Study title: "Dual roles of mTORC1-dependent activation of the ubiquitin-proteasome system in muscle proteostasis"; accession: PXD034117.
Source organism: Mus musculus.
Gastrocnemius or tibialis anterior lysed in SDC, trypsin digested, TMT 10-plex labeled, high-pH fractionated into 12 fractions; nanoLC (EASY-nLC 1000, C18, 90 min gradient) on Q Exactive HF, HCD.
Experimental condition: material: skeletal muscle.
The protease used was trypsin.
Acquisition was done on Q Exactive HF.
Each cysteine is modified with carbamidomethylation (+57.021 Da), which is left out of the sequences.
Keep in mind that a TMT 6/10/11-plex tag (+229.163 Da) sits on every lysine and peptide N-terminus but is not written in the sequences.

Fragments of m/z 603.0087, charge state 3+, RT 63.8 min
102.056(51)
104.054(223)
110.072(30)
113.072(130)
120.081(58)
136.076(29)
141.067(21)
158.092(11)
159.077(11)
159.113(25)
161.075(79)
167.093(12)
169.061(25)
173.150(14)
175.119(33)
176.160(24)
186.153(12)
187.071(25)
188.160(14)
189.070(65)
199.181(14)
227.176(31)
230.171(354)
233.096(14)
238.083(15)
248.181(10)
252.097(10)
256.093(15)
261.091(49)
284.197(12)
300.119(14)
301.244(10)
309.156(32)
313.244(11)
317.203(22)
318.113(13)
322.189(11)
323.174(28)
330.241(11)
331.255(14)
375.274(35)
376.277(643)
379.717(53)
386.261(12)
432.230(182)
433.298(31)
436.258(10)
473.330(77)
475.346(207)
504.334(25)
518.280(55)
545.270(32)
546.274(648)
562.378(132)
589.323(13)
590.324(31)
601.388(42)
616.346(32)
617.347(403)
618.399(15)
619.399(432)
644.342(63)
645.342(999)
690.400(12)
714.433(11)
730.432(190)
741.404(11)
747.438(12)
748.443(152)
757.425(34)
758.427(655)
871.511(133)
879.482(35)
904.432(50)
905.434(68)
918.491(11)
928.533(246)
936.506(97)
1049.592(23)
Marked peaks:
376.277	y1
475.346	y2
562.378	y3
619.399	y4
748.443	y5
879.482	y6
936.506	y7
1049.592	y8
317.203	b1
432.230	b2
546.274	b3
645.342	b4
758.427	b5
871.511	b6
928.533	b7
601.388	y4-H2O
730.432	y5-H2O
918.491	y7-H2O
741.404	b5-NH3
518.280	a3
617.347	a4
159.077	internal EG-CO
161.075	internal GM-CO
169.061	internal EG-H2O
187.071	internal EG
189.070	internal GM
199.181	internal LL-CO
227.176	internal LL
233.096	internal ME-CO
261.091	internal ME
284.197	internal LLG
318.113	internal GME
102.056	imm. E
104.054	imm. M
230.171	tag ion
Match: SDNVLLGMEGSVK
Chance of being right: 99%
Not ruled out: n/a
Elemental formula: C72[13C]8H137N17[15N]2O25S
Bonds covered: 12 of 12
Protein's organism: Mus musculus
Order not fixed by the main ion series: none